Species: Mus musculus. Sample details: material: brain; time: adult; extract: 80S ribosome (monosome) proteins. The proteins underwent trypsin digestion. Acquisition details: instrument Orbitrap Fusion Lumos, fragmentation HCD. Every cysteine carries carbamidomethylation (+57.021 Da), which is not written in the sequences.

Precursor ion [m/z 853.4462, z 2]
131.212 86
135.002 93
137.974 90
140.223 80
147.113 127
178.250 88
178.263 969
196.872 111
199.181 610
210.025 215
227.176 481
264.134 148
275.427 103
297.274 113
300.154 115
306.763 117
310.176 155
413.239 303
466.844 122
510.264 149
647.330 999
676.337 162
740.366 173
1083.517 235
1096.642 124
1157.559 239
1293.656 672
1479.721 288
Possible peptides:
- ILADPLDQMKAEAYK - 0.90
Modifications: none; Molecular formula: C76H124N18O24S; Monoisotopic mass: 1704.8757 Da; Observed mass: 1704.878 Da; Stretches of unproven order: A3-D4, P5-L6, D7-A11, E12-A13
Explained peaks:
147.113 → y1
310.176 → y2
510.264 → y4
1083.517 → y9
1293.656 → y11
647.330 → y11++
1479.721 → y13
740.366 → y13++
227.176 → b2
413.239 → b4
199.181 → a2
300.154 → internal LAD